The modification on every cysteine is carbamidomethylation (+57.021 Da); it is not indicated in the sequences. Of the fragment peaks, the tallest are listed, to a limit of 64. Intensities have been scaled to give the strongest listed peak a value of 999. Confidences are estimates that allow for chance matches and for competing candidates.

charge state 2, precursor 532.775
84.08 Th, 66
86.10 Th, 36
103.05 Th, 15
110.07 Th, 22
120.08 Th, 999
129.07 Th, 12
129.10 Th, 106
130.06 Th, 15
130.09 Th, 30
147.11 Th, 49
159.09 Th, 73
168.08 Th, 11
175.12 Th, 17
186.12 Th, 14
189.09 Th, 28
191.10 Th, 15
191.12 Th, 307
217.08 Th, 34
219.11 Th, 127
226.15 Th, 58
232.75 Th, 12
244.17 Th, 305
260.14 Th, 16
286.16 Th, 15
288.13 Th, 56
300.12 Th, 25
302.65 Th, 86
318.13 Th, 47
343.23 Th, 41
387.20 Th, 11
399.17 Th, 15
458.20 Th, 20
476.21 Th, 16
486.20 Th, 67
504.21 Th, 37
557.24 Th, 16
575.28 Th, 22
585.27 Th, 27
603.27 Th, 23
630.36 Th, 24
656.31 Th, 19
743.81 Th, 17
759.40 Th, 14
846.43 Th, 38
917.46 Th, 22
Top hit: FASETWVPK
Chance of being right: 0.99
Also possible: none close
Elemental formula: C51H73N11O14; Calculated monoisotopic mass: 1063.5338 Da; Bonds covered: 6 of 8; Species: Echinococcus multilocularis; Measured neutral mass: 1063.535 Da
Fragment ions: 147.11 [y1]; 244.17 [y2]; 343.23 [y3]; 630.36 [y5]; 759.40 [y6]; 846.43 [y7]; 219.11 [b2]; 129.10 [y1-H2O]; 130.09 [y1-NH3]; 226.15 [y2-H2O]; 288.13 [b3-H2O]; 191.12 [a2]; 189.09 [internal-SE-CO]; 217.08 [internal-SE]; 286.16 [internal-WV]; 300.12 [internal-SET-H2O]; 318.13 [internal-SET]; 387.20 [internal-TWV]; 504.21 [internal-SETW]; 84.08 [imm. K-NH3]; 120.08 [imm. F]; 159.09 [imm. W]

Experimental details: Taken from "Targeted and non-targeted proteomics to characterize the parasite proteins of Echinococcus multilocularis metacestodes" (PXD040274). Species sampled: Echinococcus multilocularis. The sample: material: metacestode vesicle tissue; method: nanoLC C18, Q Exactive, data-dependent label-free. The peptides result from digestion with trypsin. The fragmentation method was HCD.